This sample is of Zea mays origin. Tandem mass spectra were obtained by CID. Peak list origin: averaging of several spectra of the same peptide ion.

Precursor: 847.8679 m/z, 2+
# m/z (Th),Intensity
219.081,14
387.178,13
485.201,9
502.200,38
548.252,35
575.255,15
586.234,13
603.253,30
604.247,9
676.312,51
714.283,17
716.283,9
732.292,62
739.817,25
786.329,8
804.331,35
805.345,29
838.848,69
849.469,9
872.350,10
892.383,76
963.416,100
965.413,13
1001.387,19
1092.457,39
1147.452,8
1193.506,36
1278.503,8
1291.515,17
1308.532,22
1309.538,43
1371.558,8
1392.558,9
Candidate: SEAVDTEASEQMNQR (prob. 99%)
Share of listed intensity explained: 86%; Backbone bonds with an ion: 12 of 14
Peak labels:
m/z 963.42: y_8
m/z 892.38: y_7
m/z 838.85: precursor-H2O(2+)
m/z 732.29: b_7
m/z 676.31: y_5
m/z 1092.46: y_9
m/z 502.20: b_5
m/z 1193.51: y_10
m/z 548.25: y_4
m/z 804.33: y_14(2+)
m/z 603.25: b_6
m/z 805.35: y_6
m/z 739.82: y_13(2+)
m/z 1308.53: y_11
m/z 1001.39: b_10-H2O
m/z 714.28: b_7-H2O
m/z 1291.52: y_11-NH3
m/z 575.26: a_6
m/z 387.18: b_4
m/z 872.35: b_9-H2O
m/z 604.25: b_6 isotope
m/z 1392.56: b_13
m/z 1278.50: b_12
m/z 1147.45: b_11